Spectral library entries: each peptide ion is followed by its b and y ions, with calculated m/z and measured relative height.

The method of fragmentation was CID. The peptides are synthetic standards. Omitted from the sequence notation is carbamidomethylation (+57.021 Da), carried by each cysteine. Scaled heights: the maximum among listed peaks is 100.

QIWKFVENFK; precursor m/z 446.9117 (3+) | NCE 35
147.113	2	y1
204.616	1	y3^2
242.150	5	b2
278.666	1	b4^2
294.181	2	y2
318.671	7	y5^2
352.200	1	b5^2
392.205	37	y6^2
401.734	5	b6^2
408.224	26	y3
428.229	2	b3
456.253	24	y7^2
466.255	1	b7^2
523.277	1	b8^2
537.267	100	y4
549.293	69	y8^2
556.324	2	b4
596.811	12	b9^2
605.835	5	y9^2
636.335	26	y5
703.393	1	b5
783.404	11	y6
802.461	1	b6
911.499	1	y7
931.504	1	b7
1045.547	1	b8

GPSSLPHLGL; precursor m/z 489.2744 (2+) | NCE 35
155.081	5	b2
189.123	2	y2
242.114	5	b3
302.207	4	y3
325.205	2	y6^2
329.146	3	b4
338.674	1	b7^2
368.721	1	y7^2
395.216	2	b8^2
412.237	4	y8^2
423.727	2	b9^2
439.266	3	y4
442.230	33	b5
460.764	6	y9^2
536.319	100	y5
539.282	1	b6
649.403	13	y6
676.341	5	b7
736.435	14	y7
789.425	3	b8
823.467	20	y8
846.447	1	b9
920.520	1	y9

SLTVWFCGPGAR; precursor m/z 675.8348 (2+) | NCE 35
201.123	3	b2
246.156	2	y2
302.171	9	b3
303.178	1	y3
382.679	1	y7^2
400.230	15	y4
401.239	12	b4
457.252	39	y5
475.719	13	y8^2
525.253	6	y9^2
575.777	35	y10^2
587.319	15	b5
617.282	42	y6
632.319	1	y11^2
734.387	10	b6
764.351	71	y7
894.418	11	b7
950.430	100	y8
951.439	48	b8
1048.492	1	b9
1049.499	16	y9
1105.514	3	b10
1150.546	7	y10
1176.551	5	b11

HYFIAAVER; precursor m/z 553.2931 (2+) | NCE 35
175.119	2	y1
237.637	1	y4^2
273.156	22	y5^2
281.145	1	b4^2
301.130	53	b2
304.162	1	y2
352.182	1	b6^2
401.716	1	b7^2
403.230	2	y3
403.232	2	y7^2
448.198	9	b3
466.237	1	b8^2
474.267	6	y4
484.764	1	y8^2
545.304	17	y5
561.282	4	b4
632.319	3	b5
658.388	27	y6
703.356	2	b6
802.425	2	b7
805.457	100	y7
931.467	3	b8
968.520	30	y8

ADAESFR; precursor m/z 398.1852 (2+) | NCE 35
175.119	10	y1
187.071	35	b2
258.108	19	b3
269.635	2	y4^2
305.153	17	y5^2
322.187	9	y2
362.667	8	y6^2
387.151	17	b4
409.219	84	y3
474.183	3	b5
538.262	39	y4
609.299	100	y5
621.251	4	b6
724.326	6	y6